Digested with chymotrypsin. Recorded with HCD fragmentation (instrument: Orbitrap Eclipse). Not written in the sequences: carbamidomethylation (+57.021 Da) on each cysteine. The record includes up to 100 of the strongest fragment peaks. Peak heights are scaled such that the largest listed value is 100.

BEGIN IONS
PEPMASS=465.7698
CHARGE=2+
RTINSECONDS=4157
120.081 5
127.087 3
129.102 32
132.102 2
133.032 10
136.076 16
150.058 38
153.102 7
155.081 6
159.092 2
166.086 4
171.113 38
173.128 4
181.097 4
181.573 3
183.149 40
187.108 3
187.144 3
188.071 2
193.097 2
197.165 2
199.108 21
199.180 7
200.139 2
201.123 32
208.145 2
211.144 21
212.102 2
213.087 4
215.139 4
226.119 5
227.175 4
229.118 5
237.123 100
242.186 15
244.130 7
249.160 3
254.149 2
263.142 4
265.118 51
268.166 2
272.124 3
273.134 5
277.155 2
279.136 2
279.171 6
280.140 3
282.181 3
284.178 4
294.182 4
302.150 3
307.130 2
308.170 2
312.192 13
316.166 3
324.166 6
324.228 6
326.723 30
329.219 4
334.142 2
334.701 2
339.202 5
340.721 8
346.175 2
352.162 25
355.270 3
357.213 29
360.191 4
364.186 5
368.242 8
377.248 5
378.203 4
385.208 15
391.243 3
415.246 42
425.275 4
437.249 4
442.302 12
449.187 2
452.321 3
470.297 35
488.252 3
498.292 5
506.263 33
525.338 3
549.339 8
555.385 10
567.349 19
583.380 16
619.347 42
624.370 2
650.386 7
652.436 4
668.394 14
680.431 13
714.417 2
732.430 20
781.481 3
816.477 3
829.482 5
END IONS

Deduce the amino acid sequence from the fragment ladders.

The 2+ precursor ion, m/z 465.7698, has neutral mass 929.525 Da.

Beginning at water plus a proton (19.018), read the y ions from the C-terminus:
y1 150.058: +131.040 = M
y2 263.142: +113.084 = L/I
y4 506.263: +243.121 = a gap that fits D + K, or R + S (order open)
y5 619.347: +113.084 = L/I
y6 732.430: +113.083 = L/I
y7 829.482: +97.052 = P
MH+ exceeds the last y ion by 101.05, corresponding to T

Beginning at a proton (1.007), read the b ions from the N-terminus:
b2 199.108: +198.101 = a gap that fits P + T (order open)
b3 312.192: +113.084 = L/I
b4 425.275: +113.083 = L/I
b6 668.394: +243.119 = a gap that fits D + K, or G + W, or R + S (order open)
b7 781.481: +113.087 = L/I
MH+ - H2O - last b ion: 131.04 = M

Result: TPLL<243.119>LM, incomplete where a mass is shown. L is written for L/I.

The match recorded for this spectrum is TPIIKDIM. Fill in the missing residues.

243.119 = KD (calculated 243.122)
The peptide's calculated mass is 929.526 Da.

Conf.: almost certain
Marked peaks:
150.058	y1
263.142	y2
506.263	y4
619.347	y5
732.430	y6
829.482	y7
415.246	y7^2
199.108	b2
312.192	b3
425.275	b4
668.394	b6
334.701	b6^2
781.481	b7
391.243	b7^2
488.252	y4-H2O
714.417	y6-H2O
181.097	b2-H2O
294.182	b3-H2O
650.386	b6-H2O
171.113	a2
324.228	internal PII
355.270	internal IIK
357.213	internal IKD
452.321	internal PIIK
470.297	internal IIKD
567.349	internal PIIKD
680.431	internal PIIKDI